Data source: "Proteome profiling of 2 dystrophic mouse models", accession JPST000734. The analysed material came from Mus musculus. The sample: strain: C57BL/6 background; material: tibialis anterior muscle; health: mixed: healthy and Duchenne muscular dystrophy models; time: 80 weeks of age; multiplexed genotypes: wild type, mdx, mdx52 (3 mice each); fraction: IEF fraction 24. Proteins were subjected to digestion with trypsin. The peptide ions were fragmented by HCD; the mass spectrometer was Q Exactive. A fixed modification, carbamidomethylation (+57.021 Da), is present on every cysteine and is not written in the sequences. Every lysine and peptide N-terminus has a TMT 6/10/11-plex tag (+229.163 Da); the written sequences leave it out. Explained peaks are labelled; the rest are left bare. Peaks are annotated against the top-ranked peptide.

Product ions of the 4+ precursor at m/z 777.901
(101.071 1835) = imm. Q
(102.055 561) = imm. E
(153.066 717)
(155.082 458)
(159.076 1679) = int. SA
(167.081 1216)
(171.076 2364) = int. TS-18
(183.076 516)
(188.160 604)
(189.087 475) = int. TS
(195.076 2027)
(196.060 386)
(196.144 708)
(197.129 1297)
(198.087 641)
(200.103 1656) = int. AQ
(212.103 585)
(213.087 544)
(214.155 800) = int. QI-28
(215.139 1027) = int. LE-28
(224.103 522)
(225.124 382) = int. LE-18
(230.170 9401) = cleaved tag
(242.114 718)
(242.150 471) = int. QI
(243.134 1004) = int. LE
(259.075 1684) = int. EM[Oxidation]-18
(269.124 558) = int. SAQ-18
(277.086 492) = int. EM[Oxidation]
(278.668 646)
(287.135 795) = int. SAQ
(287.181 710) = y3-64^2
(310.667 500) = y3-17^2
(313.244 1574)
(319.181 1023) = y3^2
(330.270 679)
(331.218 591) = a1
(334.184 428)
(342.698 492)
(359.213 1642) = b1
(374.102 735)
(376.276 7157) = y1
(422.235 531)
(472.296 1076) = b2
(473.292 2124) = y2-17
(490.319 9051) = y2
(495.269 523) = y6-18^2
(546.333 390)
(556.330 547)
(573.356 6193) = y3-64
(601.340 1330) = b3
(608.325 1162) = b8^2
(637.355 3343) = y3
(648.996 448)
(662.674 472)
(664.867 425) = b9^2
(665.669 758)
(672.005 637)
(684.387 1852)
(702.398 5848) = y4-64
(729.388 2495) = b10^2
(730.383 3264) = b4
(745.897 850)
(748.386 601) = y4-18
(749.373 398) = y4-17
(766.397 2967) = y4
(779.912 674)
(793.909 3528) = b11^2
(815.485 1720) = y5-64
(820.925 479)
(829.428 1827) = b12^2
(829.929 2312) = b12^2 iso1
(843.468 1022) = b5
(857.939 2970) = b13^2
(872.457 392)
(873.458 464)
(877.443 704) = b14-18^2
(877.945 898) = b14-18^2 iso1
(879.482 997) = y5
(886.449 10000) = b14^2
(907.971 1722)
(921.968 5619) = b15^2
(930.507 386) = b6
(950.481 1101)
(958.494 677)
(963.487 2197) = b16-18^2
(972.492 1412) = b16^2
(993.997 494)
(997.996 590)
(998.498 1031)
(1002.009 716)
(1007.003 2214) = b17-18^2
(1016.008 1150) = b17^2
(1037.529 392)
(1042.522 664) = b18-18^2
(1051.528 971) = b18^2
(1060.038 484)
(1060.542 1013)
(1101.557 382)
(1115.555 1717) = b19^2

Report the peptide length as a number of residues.
24 residues in total.

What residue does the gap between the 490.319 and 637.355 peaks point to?
They sit 147.036 apart, and that matches methionine (M) with oxidation (residue mass 147.035).

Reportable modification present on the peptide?
Reportable modification: yes; oxidation on M22.

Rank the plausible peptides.
ELEEISERLEEAGGATSAQIEM[Oxidation]NK [0.99]